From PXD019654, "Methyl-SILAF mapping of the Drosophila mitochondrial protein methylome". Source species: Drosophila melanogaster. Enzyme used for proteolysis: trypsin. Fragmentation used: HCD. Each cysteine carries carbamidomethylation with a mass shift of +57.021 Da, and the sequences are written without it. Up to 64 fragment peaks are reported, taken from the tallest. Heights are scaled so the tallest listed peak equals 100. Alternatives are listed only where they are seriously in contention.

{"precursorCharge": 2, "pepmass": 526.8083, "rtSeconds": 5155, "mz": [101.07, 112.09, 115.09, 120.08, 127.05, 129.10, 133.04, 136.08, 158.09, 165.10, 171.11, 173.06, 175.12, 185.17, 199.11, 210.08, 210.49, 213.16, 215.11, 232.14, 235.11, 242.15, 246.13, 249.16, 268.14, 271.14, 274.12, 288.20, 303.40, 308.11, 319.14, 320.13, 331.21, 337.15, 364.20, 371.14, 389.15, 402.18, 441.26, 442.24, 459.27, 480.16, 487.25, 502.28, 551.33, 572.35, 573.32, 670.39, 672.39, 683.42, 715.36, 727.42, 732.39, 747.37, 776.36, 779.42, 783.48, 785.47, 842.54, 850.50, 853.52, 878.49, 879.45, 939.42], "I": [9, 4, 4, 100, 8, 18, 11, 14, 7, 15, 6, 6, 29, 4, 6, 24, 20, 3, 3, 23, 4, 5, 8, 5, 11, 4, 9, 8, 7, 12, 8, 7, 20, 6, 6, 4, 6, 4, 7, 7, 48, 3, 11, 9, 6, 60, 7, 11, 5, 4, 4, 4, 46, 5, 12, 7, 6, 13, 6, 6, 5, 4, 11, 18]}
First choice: [Gln->pyro-Glu]-QRLVAPMVR - 0.99
Modifications: cyclisation to pyroglutamate on the N-terminus
Formula: C46H81N15O11S
Explained intensity: 16%
Bond coverage: 6 of 8
Precursor neutral mass: 1051.602 Da
Fragment ions:
175.12 y1
502.28 y4
573.32 y5
672.39 y6
785.47 y7
268.14 b2
551.33 b5
779.42 b7
878.49 b8
158.09 y1-NH3
364.20 b3-NH3
850.50 a8
101.07 Q immonium
112.09 R-NH3 immonium
Further peaks fit a co-eluting peptide: GDFCIQVGR [z=2] - b2 173.06, y2 232.14, b3 320.13, y3 331.21, y4 459.27, b4 480.16, y5 572.35, y6 732.39, y7 879.45